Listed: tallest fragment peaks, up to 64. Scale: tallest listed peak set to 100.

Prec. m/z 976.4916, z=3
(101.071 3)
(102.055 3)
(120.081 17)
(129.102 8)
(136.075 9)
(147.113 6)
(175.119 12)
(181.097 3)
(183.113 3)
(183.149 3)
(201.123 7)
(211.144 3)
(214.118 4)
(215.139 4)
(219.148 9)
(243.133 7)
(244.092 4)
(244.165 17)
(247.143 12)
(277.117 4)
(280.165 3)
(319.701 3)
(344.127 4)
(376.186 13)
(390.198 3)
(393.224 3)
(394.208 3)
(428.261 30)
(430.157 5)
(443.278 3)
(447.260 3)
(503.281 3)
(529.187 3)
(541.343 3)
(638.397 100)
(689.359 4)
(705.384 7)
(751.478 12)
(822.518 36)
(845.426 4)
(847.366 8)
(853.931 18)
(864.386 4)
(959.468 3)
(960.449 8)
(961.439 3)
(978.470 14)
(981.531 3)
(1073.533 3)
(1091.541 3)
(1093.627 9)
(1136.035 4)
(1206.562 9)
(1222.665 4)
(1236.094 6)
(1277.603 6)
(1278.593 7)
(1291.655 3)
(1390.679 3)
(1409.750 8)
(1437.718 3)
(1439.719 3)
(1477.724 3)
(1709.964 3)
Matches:
1. MTEFGN[Deamidated]LALIDQDAGQEDGVAIPLPGVR (likely)
2. MTEFGNLALIDQDAGQEDGVAIPLPGVR as its M+1 isotope (unlikely)
Either deamidation, or the instrument picked a heavier isotope.
From protein: Periodic tryptophan protein 2 homolog (PWP2, Q15269)
Location: 663-690
Taxon: Homo sapiens
Observed mass: 2926.453 Da
Interpreted peaks (first sequence):
  175.119 y1+
  428.261 y4+
  541.343 y5+
  638.397 y6+
  319.701 y6++
  751.478 y7+
  822.518 y8+
  1093.627 y11+
  1222.665 y12+
  1091.541 b10+
  1206.562 b11+
  344.127 b3-H2O+
  847.366 b8-H2O+
  960.449 b9-H2O+
  961.439 b9-NH3+
  1073.533 b10-H2O+
  183.149 int IP-CO
  211.144 int IP
  244.092 int DQ
  277.117 int EF
  430.157 int DQDA
  101.071 imm(Q)
  102.055 imm(E)
  120.081 imm(F)

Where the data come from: Derived from Homo sapiens. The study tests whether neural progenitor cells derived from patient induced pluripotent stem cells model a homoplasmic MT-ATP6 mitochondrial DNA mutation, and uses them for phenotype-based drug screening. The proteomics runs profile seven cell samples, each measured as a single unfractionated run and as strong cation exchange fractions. Conditions of this sample: method: strong cation exchange fractionation; extract: strong cation exchange peptide fraction; fraction: SCX fraction 4. Cleavage enzyme: trypsin. Dissociation method: HCD.